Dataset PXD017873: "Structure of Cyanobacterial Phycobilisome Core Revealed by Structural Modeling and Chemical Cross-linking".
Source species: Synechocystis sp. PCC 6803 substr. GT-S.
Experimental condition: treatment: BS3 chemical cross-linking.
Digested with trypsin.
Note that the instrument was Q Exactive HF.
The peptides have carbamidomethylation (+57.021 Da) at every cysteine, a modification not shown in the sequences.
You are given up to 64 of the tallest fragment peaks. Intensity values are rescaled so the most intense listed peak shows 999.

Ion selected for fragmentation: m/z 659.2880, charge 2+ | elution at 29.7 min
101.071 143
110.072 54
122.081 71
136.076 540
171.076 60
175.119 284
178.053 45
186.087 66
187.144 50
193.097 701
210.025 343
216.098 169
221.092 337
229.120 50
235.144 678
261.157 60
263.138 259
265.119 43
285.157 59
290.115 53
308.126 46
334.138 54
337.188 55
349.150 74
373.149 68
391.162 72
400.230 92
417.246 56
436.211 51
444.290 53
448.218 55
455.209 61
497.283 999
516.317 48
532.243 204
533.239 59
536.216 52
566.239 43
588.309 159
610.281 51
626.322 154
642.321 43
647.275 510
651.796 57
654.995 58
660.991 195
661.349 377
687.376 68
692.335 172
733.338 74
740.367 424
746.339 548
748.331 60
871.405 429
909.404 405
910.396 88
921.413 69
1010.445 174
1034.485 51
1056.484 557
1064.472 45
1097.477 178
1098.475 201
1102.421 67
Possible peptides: {"GYSTYVDNQDR": "almost certain, 99%"}
Molecular formula: C55H80N16O22
Calculated monoisotopic mass: 1316.5633 Da
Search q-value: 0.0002
Species: Synechocystis sp.
Measured neutral mass: 1316.561 Da
Labelled peaks: 101.071 = Q immonium, 136.076 = Y immonium, 175.119 = y1, 193.097 = a2, 221.092 = b2, 290.115 = b3-H2O, 308.126 = b3, 391.162 = b4-H2O, 455.209 = y7++, 532.243 = y4, 647.275 = y5, 746.339 = y6, 909.404 = y7, 1010.445 = y8, 1097.477 = y9, 1098.475 = y9 M+1